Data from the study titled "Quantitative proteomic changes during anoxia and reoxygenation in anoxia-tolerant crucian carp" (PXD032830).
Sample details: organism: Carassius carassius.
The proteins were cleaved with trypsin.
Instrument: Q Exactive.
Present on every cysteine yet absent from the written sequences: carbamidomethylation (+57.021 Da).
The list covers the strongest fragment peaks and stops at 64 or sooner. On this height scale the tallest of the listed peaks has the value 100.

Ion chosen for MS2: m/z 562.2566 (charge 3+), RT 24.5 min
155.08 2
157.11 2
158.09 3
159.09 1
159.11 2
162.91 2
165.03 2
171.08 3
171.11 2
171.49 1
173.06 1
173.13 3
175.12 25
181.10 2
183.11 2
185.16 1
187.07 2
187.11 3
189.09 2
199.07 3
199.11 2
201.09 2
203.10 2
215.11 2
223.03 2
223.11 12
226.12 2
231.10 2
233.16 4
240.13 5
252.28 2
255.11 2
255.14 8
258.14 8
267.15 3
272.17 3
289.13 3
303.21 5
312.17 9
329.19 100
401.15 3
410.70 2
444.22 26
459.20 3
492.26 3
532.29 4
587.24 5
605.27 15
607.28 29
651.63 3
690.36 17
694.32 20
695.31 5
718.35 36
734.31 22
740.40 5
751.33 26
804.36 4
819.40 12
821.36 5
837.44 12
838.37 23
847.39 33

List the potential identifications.
IFRDGEESGSYDGPR (prob. 0.99)

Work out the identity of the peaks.
int. GP = 155.08, y1-18 = 157.11, y1-17 = 158.09, int. DG = 173.06, y1 = 175.12, int. GE = 187.07, a2 = 233.16, y2-17 = 255.14, y2 = 272.17, y3-17 = 312.17, y3 = 329.19, y4 = 444.22, b8-17^2+ = 459.20, b4 = 532.29, y5 = 607.28, a6 = 690.36, y6 = 694.32, b6 = 718.35, y7-17 = 734.31, y7 = 751.33, a7 = 819.40, y8 = 838.37, b7 = 847.39

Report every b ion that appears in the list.
b4, b6 and b7.